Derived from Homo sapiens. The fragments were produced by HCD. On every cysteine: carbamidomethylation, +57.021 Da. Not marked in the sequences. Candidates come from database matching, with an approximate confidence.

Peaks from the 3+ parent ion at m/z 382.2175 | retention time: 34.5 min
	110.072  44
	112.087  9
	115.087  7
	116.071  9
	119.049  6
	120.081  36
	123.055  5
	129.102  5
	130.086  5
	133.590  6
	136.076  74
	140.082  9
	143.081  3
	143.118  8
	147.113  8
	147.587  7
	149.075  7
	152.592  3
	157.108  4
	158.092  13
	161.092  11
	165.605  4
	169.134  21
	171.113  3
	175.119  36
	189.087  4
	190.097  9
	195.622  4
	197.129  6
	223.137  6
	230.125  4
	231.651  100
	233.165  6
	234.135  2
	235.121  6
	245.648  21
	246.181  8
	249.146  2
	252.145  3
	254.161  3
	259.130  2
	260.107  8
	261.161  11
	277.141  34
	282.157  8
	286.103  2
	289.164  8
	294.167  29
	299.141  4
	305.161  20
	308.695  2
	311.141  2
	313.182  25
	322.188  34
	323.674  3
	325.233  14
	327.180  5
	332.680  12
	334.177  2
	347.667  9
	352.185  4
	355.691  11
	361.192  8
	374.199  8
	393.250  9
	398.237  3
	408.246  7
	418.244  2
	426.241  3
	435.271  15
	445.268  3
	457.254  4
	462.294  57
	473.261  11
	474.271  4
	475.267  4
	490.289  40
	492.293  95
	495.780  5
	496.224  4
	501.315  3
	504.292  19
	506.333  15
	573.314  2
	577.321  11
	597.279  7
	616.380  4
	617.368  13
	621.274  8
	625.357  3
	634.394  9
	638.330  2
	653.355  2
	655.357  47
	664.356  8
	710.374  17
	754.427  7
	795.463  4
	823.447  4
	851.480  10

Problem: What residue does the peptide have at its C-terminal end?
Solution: R, arginine.

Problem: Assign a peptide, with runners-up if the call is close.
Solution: HRPVYGLFR (prob. 99%)

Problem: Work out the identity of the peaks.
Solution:
175.12 y1
322.19 y2
435.27 y3
492.29 y4
655.36 y5
754.43 y6
252.15 y6+++
851.48 y7
426.24 y7++
504.29 y8++
294.17 b2
147.59 b2++
490.29 b4
245.65 b4++
653.36 b5
327.18 b5++
710.37 b6
355.69 b6++
157.11 y1-H2O
158.09 y1-NH3
305.16 y2-NH3
418.24 y3-NH3
475.27 y4-NH3
638.33 y5-NH3
495.78 y8-NH3++
277.14 b2-NH3
473.26 b4-NH3
462.29 a4
625.36 a5
143.12 internal GL-CO
169.13 internal PV-CO
171.11 internal GL
197.13 internal PV
233.17 internal LF-CO
254.16 internal RP
261.16 internal LF
334.18 internal YGL
110.07 Imm-H
112.09 Imm-R-NH3
120.08 Imm-F
136.08 Imm-Y